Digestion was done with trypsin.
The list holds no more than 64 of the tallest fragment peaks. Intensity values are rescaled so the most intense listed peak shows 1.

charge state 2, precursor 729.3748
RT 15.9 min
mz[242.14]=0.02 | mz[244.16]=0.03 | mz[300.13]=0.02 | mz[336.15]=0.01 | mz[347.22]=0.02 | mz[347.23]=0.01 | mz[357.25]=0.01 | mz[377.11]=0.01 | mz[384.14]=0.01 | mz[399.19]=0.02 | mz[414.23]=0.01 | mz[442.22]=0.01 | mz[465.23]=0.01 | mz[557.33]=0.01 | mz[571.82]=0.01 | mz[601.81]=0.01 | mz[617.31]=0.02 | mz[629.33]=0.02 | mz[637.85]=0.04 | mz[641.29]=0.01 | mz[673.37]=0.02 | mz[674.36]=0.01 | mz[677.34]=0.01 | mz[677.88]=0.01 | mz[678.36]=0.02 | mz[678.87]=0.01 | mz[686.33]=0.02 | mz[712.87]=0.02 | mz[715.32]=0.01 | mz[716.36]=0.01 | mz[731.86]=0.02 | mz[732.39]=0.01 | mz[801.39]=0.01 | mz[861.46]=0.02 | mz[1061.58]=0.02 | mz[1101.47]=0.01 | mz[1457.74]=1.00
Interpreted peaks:
- y2 +PK, 244.16
- y3 +L, 357.25
- y5 +AE, 557.33
- y7 +ED, 801.39
- y12^2, 629.33
- b5, 442.22
- parent, 1457.74
Call: AEGAISKEDAELPK
Confidence: 0.85
Modified residues: none; Intensity explained: 71%; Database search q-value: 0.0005; Neutral mass: 1456.735 Da; Cleavage: one end was not made by the enzyme; Order not shown by the fragments: A1-E2, G3-I5, S6-K7, E8-D9, A10-E11, P13-K14